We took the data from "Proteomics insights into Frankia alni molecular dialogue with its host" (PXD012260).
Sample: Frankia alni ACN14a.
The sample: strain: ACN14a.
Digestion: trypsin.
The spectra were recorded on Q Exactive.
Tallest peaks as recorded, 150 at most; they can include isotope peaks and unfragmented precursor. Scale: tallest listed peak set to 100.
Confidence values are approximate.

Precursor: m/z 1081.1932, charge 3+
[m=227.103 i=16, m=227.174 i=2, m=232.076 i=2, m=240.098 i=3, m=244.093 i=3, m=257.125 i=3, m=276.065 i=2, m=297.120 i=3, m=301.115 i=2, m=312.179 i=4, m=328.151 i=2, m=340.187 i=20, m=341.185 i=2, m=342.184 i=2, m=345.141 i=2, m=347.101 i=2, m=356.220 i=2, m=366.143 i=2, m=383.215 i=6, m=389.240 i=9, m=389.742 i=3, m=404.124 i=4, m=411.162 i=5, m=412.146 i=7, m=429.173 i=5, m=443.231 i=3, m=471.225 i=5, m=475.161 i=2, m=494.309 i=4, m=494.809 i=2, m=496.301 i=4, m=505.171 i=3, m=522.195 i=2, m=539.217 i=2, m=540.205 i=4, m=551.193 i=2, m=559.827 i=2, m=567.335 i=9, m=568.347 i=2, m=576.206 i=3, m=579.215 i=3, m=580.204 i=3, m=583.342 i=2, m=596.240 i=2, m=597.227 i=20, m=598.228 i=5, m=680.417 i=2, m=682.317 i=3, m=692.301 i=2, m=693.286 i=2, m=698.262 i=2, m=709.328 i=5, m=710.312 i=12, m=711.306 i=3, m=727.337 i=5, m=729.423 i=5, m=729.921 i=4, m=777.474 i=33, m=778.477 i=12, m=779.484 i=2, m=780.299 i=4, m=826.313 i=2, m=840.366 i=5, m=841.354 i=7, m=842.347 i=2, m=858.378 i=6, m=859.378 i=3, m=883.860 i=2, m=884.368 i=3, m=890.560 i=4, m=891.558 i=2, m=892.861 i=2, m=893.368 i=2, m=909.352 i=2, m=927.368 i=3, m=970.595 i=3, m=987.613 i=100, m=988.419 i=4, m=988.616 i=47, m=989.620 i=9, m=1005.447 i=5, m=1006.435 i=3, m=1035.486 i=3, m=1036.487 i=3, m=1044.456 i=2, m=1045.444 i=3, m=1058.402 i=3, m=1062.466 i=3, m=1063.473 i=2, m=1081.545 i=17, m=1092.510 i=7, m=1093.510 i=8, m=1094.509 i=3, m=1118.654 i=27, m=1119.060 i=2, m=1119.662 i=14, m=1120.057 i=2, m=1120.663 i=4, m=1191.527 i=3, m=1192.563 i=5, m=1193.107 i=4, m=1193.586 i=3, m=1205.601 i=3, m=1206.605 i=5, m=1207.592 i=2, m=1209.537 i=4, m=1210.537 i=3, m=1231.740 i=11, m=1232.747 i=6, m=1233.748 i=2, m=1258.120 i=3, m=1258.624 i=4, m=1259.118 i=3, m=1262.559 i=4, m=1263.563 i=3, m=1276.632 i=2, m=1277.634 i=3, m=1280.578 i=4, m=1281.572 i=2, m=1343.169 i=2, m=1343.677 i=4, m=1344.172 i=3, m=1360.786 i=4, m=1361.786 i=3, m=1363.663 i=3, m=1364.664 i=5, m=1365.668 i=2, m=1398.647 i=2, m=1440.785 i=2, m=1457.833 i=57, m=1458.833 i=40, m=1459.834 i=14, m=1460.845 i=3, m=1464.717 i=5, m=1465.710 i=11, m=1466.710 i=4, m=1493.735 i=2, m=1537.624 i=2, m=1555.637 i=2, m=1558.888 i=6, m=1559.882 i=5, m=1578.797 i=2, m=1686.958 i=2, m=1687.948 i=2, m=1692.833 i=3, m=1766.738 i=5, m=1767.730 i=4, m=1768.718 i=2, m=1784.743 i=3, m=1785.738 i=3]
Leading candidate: QGAGDQGLMFGFAC[Carbamidomethyl]DQTPELMPLPIALAHR [0.99]
Mods: carbamidomethylation on C14
Species: Frankia alni
Observed mass: 3240.558 Da
Stretches of unproven order: Q1-A3, G7-L8, C14-D15, H29-R30
Fragment assignments: 987.613 y(9), 1457.833 y(13), 988.616 y(9) M+1, 1458.833 y(13) M+1, 777.474 y(7), 1118.654 y(10), 597.227 b(7)-NH3, 340.187 int(PEL), 227.103 int(PE), 1459.834 y(13) M+2, 1119.662 y(10) M+1, 710.312 b(8)-NH3, 778.477 y(7) M+1, 1231.740 y(11), 989.620 y(9) M+2, 389.240 y(7)++, 567.335 y(5), 412.146 b(5)-NH3, 841.354 b(9)-NH3, 1558.888 y(14), 1232.747 y(11) M+1, 383.215 y(3), 858.378 b(9), 840.366 b(9)-H2O, 1005.447 b(10), 1464.717 y(26)++, 471.225 int(PELM), 727.337 b(8), 729.423 y(13)++, 598.228 b(7)-NH3 M+1, 709.328 b(8)-H2O, 429.173 b(5), 1559.882 y(14) M+1, 411.162 b(5)-H2O, 1766.738 b(17)-H2O, 1360.786 y(12), 496.301 y(4), 404.124 int(C[Carbamidomethyl]DQ), 890.560 y(8), 729.921 y(13)++ M+1, 1767.730 b(17)-H2O M+1, 1120.663 y(10) M+2, 312.179 y(2), 540.205 b(6)-NH3, 1343.677 y(24)++ M+1, 1209.537 b(12), 494.309 y(9)++, 988.419 b(10)-NH3, 1258.624 y(22)++ M+1, 1280.578 b(13), 1262.559 b(13)-H2O, 1191.527 b(12)-H2O, 244.093 int(DQ), 1258.120 y(22)++, 240.098 b(3)-NH3, 1784.743 b(17), 389.742 y(7)++ M+1, 970.595 y(9)-NH3, 505.171 int(C[Carbamidomethyl]DQT), 1361.786 y(12) M+1, 297.120 b(4)-NH3, 1045.444 b(11)-NH3, 1210.537 b(12) M+1, 1460.845 y(13) M+3, 1785.738 b(17) M+1, 1259.118 y(22)++ M+2, 1062.466 b(11), 1344.172 y(24)++ M+2, 1263.563 b(13)-H2O M+1, 257.125 b(3), 859.378 b(9) M+1, 680.417 y(6), 1343.169 y(24)++, 1044.456 b(11)-H2O, 276.065 int(C[Carbamidomethyl]D), 539.217 b(6)-H2O, 328.151 int(TPE), 1537.624 b(15)-H2O, 1119.060 y(20)++, 347.101 int(AC[Carbamidomethyl]D), 779.484 y(7) M+2, 559.827 y(10)++, 1281.572 b(13) M+1, 345.141 int(DQT), 1686.958 y(15), 1063.473 b(11) M+1, 342.184 int(LMP), 301.115 int(GDQ), 232.076 int(AC[Carbamidomethyl]), 1555.637 b(15), 891.558 y(8) M+1, 596.240 b(7)-H2O, 494.809 y(9)++ M+1, 475.161 int(AC[Carbamidomethyl]DQ), 1233.748 y(11) M+2, 1687.948 y(15) M+1